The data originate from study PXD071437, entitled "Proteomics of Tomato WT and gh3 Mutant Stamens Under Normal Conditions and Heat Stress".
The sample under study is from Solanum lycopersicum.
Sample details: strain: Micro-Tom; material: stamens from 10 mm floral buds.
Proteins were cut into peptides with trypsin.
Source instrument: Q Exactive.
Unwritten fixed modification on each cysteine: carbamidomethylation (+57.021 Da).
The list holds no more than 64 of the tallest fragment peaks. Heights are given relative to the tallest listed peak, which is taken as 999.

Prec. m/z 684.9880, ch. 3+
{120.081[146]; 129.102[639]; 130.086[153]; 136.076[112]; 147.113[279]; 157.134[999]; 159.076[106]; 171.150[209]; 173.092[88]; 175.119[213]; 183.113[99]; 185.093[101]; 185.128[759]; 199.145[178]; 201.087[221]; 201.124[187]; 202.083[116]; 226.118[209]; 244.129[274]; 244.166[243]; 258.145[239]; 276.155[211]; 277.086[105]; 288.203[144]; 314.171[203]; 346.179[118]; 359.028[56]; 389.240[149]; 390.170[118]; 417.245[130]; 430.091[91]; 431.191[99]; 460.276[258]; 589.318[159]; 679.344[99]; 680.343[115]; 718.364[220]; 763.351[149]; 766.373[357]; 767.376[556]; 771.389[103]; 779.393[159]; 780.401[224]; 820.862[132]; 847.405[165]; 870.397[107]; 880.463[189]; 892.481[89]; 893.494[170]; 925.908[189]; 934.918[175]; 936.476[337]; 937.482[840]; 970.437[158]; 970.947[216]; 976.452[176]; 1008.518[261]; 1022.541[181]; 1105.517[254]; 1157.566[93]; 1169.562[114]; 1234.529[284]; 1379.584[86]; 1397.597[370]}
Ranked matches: {"LAEVDKYEEEEEEALEK": 0.99}
Mods: none | Elemental formula: C88H137N19O37 | Intensity explained: 51% | Cleavages seen: 15 of 16 | Protein: Chalcone-flavonone isomerase family protein (A0A3Q7HFP3) | Residues whose order the peaks leave open: none
Peak labels: [(147.11, "y1+"), (276.16, "y2+"), (389.24, "y3+"), (460.28, "y4+"), (589.32, "y5+"), (718.36, "y6+"), (847.41, "y7+"), (976.45, "y8+"), (1234.53, "y10+"), (1397.60, "y11+"), (763.35, "y12++"), (820.86, "y13++"), (870.40, "y14++"), (934.92, "y15++"), (970.44, "y16++"), (185.13, "b2+"), (314.17, "b3+"), (129.10, "y1-H2O+"), (130.09, "y1-NH3+"), (258.15, "y2-H2O+"), (1379.58, "y11-H2O+"), (925.91, "y15-H2O++"), (157.13, "a2+"), (173.09, "int(AE-CO)"), (201.09, "int(AE)"), (244.13, "int(DK)"), (136.08, "imm Y"), (970.95, "y16++ M+1")]
Likely also present: ASSNAGLSFDEIR, 2+, precursor 683.83. Ions: b2+ 159.08, y1+ 175.12, y2+ 288.20, y3+ 417.25, b5+ 431.19, y5+ 679.34, y6+ 766.37, y8+ 936.48